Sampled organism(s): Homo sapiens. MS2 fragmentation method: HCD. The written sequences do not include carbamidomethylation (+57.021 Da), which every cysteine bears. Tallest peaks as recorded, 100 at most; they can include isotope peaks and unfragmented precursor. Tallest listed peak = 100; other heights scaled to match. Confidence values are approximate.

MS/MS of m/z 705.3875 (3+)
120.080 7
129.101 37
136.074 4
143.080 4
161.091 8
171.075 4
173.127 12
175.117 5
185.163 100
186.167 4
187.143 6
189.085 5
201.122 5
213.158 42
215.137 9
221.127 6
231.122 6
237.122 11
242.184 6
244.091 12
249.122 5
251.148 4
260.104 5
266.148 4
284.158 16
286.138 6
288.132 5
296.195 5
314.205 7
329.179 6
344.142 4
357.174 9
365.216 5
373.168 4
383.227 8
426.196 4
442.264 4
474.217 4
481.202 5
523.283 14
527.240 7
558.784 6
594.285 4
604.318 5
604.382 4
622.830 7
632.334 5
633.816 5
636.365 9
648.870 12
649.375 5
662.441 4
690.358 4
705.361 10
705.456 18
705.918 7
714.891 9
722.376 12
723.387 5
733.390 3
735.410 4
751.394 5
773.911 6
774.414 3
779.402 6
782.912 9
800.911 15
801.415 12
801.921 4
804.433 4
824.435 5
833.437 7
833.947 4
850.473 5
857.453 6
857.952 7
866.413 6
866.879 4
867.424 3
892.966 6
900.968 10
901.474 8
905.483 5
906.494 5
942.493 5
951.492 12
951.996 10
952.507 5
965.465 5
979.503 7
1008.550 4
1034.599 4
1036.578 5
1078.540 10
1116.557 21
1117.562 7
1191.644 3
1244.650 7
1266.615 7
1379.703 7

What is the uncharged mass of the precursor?
That works out to 2113.141 Da: (m/z − 1.00728) × 3.

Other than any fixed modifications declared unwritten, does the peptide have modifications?
None.

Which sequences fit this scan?
VLTSLGDAIKHLDDLKGTFA, probability 0.99

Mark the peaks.
  185.16 a2
  213.16 b2
  1116.56 y10
  800.91 y15²⁺
  523.28 y5
  951.49 y18²⁺
  801.42 y15²⁺ isotope
  173.13 int(SL-CO)
  244.09 int(GDA)
  237.12 y2
  952.00 y18²⁺ isotope
  900.97 y17²⁺
  215.14 int(LT)
  357.17 int(LGDA)
  636.37 y6
  714.89 y13²⁺
  161.09 int(TS-CO)
  383.23 b4-H2O
  901.47 y17²⁺ isotope
  314.21 b3
  979.50 y9
  120.08 F immonium
  1117.56 y10 isotope
  1244.65 y11
  857.95 y16²⁺ isotope
  622.83 y11²⁺
  866.41 y8
  857.45 y16²⁺
  558.78 y10²⁺
  242.18 int(IK)
  221.13 int(TF-CO)
  187.14 int(LT-CO)
  286.14 int(LGD)
  201.12 int(SL)
  751.39 y7
  942.49 y18-H2O²⁺
  481.20 int(HLDD)
  296.20 b3-H2O
  189.09 int(TS)
  249.12 int(TF)
  186.17 a2 isotope
  344.14 int(LDD)
  171.08 int(TS-H2O)
  801.92 y15²⁺ 2nd isotope
  251.15 int(HL)
  373.17 int(SLGD)
  867.42 y8 isotope
  733.39 y7-H2O

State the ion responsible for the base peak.
The peak at m/z 185.163 is assigned to a2, which represents the first 2 residues (VL), charge 1+, minus CO.

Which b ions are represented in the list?
b2 and b3.

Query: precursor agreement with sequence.
The deviation from the calculated m/z of 705.3879 is -0.6 ppm.